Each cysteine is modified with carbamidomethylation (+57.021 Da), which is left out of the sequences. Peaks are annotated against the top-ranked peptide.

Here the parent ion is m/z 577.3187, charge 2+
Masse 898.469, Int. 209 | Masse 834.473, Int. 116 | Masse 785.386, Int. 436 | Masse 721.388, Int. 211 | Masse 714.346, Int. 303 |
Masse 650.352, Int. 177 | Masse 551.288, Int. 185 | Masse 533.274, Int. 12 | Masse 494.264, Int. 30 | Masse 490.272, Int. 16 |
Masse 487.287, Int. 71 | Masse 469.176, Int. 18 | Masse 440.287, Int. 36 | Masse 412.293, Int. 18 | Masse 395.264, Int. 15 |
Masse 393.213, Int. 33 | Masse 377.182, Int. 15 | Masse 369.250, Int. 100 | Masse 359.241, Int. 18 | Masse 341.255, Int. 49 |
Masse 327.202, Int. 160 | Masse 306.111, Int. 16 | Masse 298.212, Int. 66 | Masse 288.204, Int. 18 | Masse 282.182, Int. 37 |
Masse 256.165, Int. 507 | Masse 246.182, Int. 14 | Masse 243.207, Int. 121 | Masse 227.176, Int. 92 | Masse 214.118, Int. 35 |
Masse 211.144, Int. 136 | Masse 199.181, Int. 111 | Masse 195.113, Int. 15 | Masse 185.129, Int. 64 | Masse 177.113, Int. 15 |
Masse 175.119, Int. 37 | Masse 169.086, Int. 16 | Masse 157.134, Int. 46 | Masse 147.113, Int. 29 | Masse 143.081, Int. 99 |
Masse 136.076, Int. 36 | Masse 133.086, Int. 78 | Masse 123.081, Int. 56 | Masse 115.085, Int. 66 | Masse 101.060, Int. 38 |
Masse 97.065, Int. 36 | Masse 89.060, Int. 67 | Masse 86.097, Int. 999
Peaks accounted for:
147.113: y1 +K
246.182: y2 +V
393.213: y3 +M[Oxidation]
494.264: y4 +T
551.288: y5 +G
714.346: y6 +Y
785.386: y7 +A
898.469: y8 +L
143.081: b2 +AA
256.165: b3 +I
369.250: b4 +L
440.287: b5 +A
487.287: y5-CH4SO
533.274: y5-H2O
650.352: y6-CH4SO
721.388: y7-CH4SO
834.473: y8-CH4SO
115.085: a2
341.255: a4
412.293: a5
157.134: internal AI-CO
185.129: internal AI
199.181: internal IL-CO
227.176: internal IL
298.212: internal AIL
306.111: internal GTM[Oxidation]
469.176: internal YGTM[Oxidation]
86.097: immonium L/I
136.076: immonium Y
Possible peptides:
- AAILAYGTM[Oxidation]VK, probability 0.99
Mods: oxidation on M9; Mass error: +1.4 ppm; Explained intensity: 82%; Organism: Xenopus laevis; Measured neutral mass: 1152.623 Da; Order not fixed by the main ion series: none

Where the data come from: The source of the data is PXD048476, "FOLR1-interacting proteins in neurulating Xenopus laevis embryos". The sample under study is from Xenopus laevis. Proteins were subjected to digestion with trypsin. Tandem mass spectra were obtained on Q Exactive.